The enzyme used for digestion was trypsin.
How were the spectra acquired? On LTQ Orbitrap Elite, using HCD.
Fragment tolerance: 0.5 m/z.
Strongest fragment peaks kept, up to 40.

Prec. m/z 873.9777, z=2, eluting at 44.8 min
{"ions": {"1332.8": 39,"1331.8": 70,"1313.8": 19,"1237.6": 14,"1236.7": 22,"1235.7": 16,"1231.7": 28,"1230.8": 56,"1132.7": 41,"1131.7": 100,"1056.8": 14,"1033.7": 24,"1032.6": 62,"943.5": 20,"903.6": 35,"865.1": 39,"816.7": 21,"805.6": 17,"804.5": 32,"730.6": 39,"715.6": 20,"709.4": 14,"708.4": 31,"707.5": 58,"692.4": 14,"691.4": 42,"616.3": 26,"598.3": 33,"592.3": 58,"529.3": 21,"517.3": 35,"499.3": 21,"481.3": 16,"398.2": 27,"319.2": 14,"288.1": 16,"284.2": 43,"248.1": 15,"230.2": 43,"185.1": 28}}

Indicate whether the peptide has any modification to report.
No, none to report.

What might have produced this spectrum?
DATKTVVEVLVGTDATK
Posterior probability: 99%

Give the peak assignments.
248.1 y2
319.2 y3
592.3 y6
691.4 y7
804.5 y8
903.6 y9
1032.6 y10
1131.7 y11
1230.8 y12
1331.8 y13
730.6 y14++
816.7 y16++
288.1 b3
517.3 b5
616.3 b6
715.6 b7
943.5 b9
1056.8 b10
1313.8 b13
230.2 y2-H2O
398.2 b4-H2O
499.3 b5-H2O
598.3 b6-H2O
865.1 prec-H2O++
692.4 y7 isotope
805.6 y8 isotope
1033.7 y10 isotope
1132.7 y11 isotope
1231.7 y12 isotope
1332.8 y13 isotope

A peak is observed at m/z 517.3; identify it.
m/z 517.3 is due to b5, that is, the first 5 residues (DATKT), charge 1+.